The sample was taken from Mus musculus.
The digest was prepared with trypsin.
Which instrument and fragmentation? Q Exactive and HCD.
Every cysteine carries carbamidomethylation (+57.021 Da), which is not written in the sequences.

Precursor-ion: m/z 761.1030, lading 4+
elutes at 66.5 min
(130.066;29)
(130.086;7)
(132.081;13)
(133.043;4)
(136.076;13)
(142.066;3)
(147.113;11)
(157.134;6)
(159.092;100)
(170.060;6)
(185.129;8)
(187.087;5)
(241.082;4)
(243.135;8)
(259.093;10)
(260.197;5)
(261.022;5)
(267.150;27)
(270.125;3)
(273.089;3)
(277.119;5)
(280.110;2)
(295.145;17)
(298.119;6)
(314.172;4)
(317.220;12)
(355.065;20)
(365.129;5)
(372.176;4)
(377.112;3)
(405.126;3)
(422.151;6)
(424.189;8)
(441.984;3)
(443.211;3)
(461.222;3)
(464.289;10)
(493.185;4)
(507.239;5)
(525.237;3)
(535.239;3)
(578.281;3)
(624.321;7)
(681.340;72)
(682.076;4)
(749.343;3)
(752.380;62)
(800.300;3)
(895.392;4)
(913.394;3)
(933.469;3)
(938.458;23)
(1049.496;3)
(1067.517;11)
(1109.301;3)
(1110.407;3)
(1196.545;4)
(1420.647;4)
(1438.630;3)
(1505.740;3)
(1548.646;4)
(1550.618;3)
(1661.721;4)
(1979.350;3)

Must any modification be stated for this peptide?
None.

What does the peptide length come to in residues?
Peptide length = 25 residues.

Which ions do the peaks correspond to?
147.113 [y1 +K], 260.197 [y2 +I], 317.220 [y3 +G], 464.289 [y4 +F], 624.321 [y5 +C], 681.340 [y6 +G], 752.380 [y7 +A], 938.458 [y8 +W], 1196.545 [y10 +EE], 295.145 [b2 +FF], 424.189 [b3 +E], 525.237 [b4 +T], 800.300 [b6 +CD], 1548.646 [b12], 1661.721 [b13 +I], 130.086 [y1-NH3], 461.222 [y8-NH3(2+)], 1049.496 [y9-H2O], 267.150 [a2], 157.134 [internal IA-CO], 185.129 [internal IA], 241.082 [internal EE-H2O], 243.135 [internal LE], 259.093 [internal EE], 277.119 [internal FE], 314.172 [internal ALE], 365.129 [internal GCF], 372.176 [internal LEE], 377.112 [internal TCD], 422.151 [internal GCFG], 133.043 [imm C(cam)], 136.076 [imm Y], 159.092 [imm W]

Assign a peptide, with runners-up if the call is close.
FFETCDLDNDKYIALEEWAGCFGIK
Confidence in the match: secure, 99%
Alternative assignments: n/a

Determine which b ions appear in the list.
b2, b3, b4, b6, b12 and b13.

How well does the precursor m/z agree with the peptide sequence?
By calculation the m/z is 761.0979, which means an error of +6.8 ppm.

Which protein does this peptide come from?
SPARC (Sparc, P07214), residues 268 to 292.